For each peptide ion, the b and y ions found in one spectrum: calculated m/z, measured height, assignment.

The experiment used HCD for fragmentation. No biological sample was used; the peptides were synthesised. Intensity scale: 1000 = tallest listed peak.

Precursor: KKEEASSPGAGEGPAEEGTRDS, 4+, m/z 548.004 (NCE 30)
[106.050,178] "y(1)"
[129.102,518] "b(2)++"
[221.077,43] "y(2)"
[268.127,50] "y(5)++"
[377.178,64] "y(3)"
[380.695,25] "b(7)++"
[391.191,51] "b(12)+++"
[410.198,43] "b(13)+++"
[429.222,19] "b(8)++"
[442.549,21] "b(14)+++"
[457.733,32] "b(9)++"
[478.226,76] "y(4)"
[481.215,149] "y(9)++"
[493.251,104] "b(10)++"
[509.725,51] "y(10)++"
[515.282,74] "b(4)"
[535.247,679] "y(5)"
[586.283,118] "b(12)++"
[614.794,1000] "b(13)++"
[663.320,122] "b(14)++"
[664.290,511] "y(6)"
[673.352,51] "b(6)"
[698.839,341] "b(15)++"
[760.384,151] "b(7)"
[763.360,223] "b(16)++"
[793.332,266] "y(7)"
[864.369,113] "y(8)"
[914.458,29] "b(9)"
[985.495,33] "b(10)"

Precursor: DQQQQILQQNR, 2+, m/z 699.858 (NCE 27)
[175.119,82] "y(1)"
[244.093,349] "b(2)"
[289.162,201] "y(2)"
[372.151,238] "b(3)"
[417.220,394] "y(3)"
[450.257,11] "y(7)++"
[500.210,168] "b(4)"
[514.286,12] "y(8)++"
[545.279,683] "y(4)"
[578.315,119] "y(9)++"
[628.269,226] "b(5)"
[642.344,23] "y(10)++"
[658.363,1000] "y(5)"
[741.353,206] "b(6)"
[771.447,533] "y(6)"
[854.437,77] "b(7)"
[899.506,606] "y(7)"
[982.495,27] "b(8)"
[1027.564,551] "y(8)"
[1110.554,19] "b(9)"
[1155.623,251] "y(9)"

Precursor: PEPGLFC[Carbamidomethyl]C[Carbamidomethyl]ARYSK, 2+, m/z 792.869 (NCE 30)
[147.113,25] "y(1)"
[227.103,165] "b(2)"
[234.145,27] "y(2)"
[381.177,20] "b(4)"
[397.208,21] "y(3)"
[546.242,18] "y(8)++"
[602.784,45] "y(9)++"
[631.294,51] "y(10)++"
[679.821,1000] "y(11)++"
[744.342,25] "y(12)++"
[784.377,85] "y(6)"
[944.408,128] "y(7)"
[1091.476,113] "y(8)"
[1204.560,28] "y(9)"
[1261.582,45] "y(10)"
[1358.634,198] "y(11)"

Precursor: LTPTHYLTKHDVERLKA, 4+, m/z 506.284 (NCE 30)
[215.139,225] "b(2)"
[218.150,16] "y(2)"
[244.171,5] "y(4)++"
[323.182,10] "y(8)+++"
[358.227,18] "y(6)++"
[415.740,9] "y(7)++"
[484.270,179] "y(8)++"
[491.612,15] "y(12)+++"
[537.298,256] "y(13)+++"
[548.317,16] "y(9)++"
[564.634,14] "b(14)+++"
[570.981,124] "y(14)+++"
[598.841,40] "y(10)++"
[602.328,9] "b(15)+++"
[603.332,1000] "y(15)+++"
[616.378,23] "y(5)"
[637.015,148] "y(16)+++"
[655.383,68] "y(11)++"
[713.362,16] "b(6)"
[715.446,38] "y(6)"
[736.915,140] "y(12)++"
[805.444,109] "y(13)++"
[830.473,68] "y(7)"
[855.968,62] "y(14)++"
[967.532,17] "y(8)"

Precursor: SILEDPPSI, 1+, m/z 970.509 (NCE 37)
[201.123,161] "b(2)"
[219.134,138] "y(2)"
[316.187,597] "y(3)"
[413.239,1000] "y(4)"

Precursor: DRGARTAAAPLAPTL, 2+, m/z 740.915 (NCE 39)
[132.102,56] "y(1)"
[233.150,700] "y(2)"
[272.135,95] "b(2)"
[330.202,1000] "y(3)"
[364.694,27] "b(7)++"
[400.212,133] "b(8)++"
[401.239,130] "y(4)"
[435.731,266] "b(9)++"
[484.257,539] "b(10)++"
[540.799,643] "b(11)++"
[556.295,24] "b(5)"
[576.318,361] "b(12)++"
[611.376,43] "y(6)"
[624.844,68] "b(13)++"
[675.368,57] "b(14)++"
[682.413,8] "y(7)"
[683.402,243] "y(14)++"
[728.380,20] "b(7)"
[799.417,29] "b(8)"
[870.454,62] "b(9)"
[967.507,34] "b(10)"
[1080.591,80] "b(11)"
[1151.628,76] "b(12)"
[1209.695,68] "y(13)"

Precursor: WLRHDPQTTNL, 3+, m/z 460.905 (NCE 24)
[132.102,438] "y(1)"
[246.145,63] "y(2)"
[347.193,11] "y(3)"
[354.682,83] "b(5)++"
[403.209,19] "b(6)++"
[467.238,426] "b(7)++"
[517.762,477] "b(8)++"
[568.286,306] "b(9)++"
[593.331,34] "b(4)"
[625.307,1000] "b(10)++"
[708.358,183] "b(5)"
[933.469,21] "b(7)"

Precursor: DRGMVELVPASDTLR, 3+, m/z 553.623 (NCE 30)
[175.119,29] "y(1)"
[272.135,5] "b(2)"
[280.136,5] "b(5)++"
[344.658,29] "b(6)++"
[380.203,562] "y(7)++"
[389.251,59] "y(3)"
[401.200,33] "b(7)++"
[429.738,7] "y(8)++"
[460.197,7] "b(4)"
[504.278,21] "y(4)"
[559.266,33] "b(5)"
[591.310,177] "y(5)"
[662.347,170] "y(6)"
[688.308,394] "b(6)"
[759.400,1000] "y(7)"
[801.392,615] "b(7)"
[858.468,12] "y(8)"
[900.461,296] "b(8)"
[971.552,6] "y(9)"

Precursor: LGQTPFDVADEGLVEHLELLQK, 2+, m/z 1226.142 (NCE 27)
[275.171,115] "y(2)"
[299.171,114] "b(3)"
[388.255,208] "y(3)"
[400.219,292] "b(4)"
[501.340,160] "y(4)"
[630.382,156] "y(5)"
[644.340,58] "b(6)"
[743.466,80] "y(6)"
[759.367,162] "b(7)"
[858.436,185] "b(8)"
[880.525,184] "y(7)"
[904.475,36] "y(16)++"
[911.455,61] "b(17)++"
[929.473,94] "b(9)"
[975.976,25] "b(18)++"
[978.010,26] "y(17)++"
[1009.568,231] "y(8)"
[1026.536,1000] "y(18)++"
[1032.518,31] "b(19)++"
[1044.500,165] "b(10)"
[1077.060,247] "y(19)++"
[1089.060,29] "b(20)++"
[1108.636,186] "y(9)"
[1153.089,132] "b(21)++"
[1169.600,76] "y(21)++"
[1173.542,105] "b(11)"
[1221.720,70] "y(10)"
[1230.564,26] "b(12)"
[1278.742,247] "y(11)"
[1343.648,28] "b(13)"
[1407.784,188] "y(12)"
[1442.716,58] "b(14)"
[1522.811,150] "y(13)"
[1571.759,24] "b(15)"
[1593.848,317] "y(14)"
[1692.917,165] "y(15)"
[1708.818,29] "b(16)"
[1807.944,49] "y(16)"
[1950.944,40] "b(18)"